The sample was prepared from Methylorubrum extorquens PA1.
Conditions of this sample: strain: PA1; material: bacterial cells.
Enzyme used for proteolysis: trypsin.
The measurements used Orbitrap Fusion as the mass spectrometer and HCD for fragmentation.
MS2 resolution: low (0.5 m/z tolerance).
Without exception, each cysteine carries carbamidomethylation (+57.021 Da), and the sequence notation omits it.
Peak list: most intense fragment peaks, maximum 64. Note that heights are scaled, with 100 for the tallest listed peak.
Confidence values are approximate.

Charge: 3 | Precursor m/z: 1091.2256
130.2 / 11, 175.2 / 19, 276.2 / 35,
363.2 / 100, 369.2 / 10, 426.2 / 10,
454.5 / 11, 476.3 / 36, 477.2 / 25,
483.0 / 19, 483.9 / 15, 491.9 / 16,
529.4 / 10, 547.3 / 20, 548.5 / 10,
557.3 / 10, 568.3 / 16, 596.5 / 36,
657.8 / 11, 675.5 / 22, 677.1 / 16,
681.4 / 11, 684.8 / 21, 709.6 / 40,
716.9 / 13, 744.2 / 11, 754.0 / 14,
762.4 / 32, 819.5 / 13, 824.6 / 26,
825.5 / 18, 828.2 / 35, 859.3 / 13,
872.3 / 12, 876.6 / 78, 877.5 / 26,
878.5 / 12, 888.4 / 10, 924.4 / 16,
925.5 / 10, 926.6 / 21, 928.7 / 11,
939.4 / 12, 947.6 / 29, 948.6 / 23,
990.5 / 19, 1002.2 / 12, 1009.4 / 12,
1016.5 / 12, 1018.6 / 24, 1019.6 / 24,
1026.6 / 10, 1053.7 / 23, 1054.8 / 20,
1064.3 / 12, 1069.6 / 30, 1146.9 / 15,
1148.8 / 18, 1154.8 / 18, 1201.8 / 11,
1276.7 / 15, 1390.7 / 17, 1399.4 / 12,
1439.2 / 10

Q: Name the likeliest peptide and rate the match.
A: RLVNILDTGASNLTNADLNEEAANSQALSTR (confidence 99%)

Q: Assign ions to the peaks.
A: 175.2 -> y1, 276.2 -> y2, 363.2 -> y3, 476.3 -> y4, 491.9 -> b9²⁺, 529.4 -> y5-H2O, 547.3 -> y5, 596.5 -> b5, 675.5 -> y6, 709.6 -> b6, 762.4 -> y7, 824.6 -> b7, 825.5 -> b7+i, 876.6 -> y8, 877.5 -> y8+i, 947.6 -> y9, 1018.6 -> y10, 1053.7 -> b10, 1276.7 -> y12, 1390.7 -> y13

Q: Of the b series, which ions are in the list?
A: b5, b6, b7, b9 and b10.

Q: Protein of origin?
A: Flagellin (BK022_22730, A0A1S1P4T3), residues 346 to 376; number of other genes with the same peptide: 1.